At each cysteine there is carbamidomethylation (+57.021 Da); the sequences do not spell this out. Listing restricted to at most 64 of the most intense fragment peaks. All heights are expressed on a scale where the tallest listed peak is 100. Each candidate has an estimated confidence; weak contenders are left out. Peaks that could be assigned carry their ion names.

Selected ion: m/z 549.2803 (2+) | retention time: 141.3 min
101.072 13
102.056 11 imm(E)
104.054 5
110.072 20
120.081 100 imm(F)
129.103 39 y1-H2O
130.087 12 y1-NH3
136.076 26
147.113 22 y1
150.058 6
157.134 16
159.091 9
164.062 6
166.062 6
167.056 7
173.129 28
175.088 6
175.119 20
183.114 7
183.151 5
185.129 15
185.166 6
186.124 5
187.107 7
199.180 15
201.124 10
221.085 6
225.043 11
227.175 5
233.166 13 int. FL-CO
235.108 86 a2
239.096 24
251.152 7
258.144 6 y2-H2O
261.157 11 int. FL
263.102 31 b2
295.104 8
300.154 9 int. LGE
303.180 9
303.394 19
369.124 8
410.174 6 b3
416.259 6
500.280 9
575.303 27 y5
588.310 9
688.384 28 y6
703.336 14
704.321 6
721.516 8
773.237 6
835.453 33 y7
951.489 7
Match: DFFLGELEK, 0.98
Modifications: none
Theoretical neutral mass: 1096.5441 Da
Precursor error: +1.8 ppm
Explained intensity: 52%
Cleavages seen: 4 of 8
Stretches of unproven order: D1-F2, G5-E8

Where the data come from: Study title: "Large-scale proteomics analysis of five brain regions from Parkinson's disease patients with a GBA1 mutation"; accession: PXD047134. This sample is of Homo sapiens origin. Experimental condition: material: brain tissue; clinical group: idiopathic Parkinson's disease. Peptides were produced with trypsin as the protease. Which instrument and fragmentation? Q Exactive HF and HCD.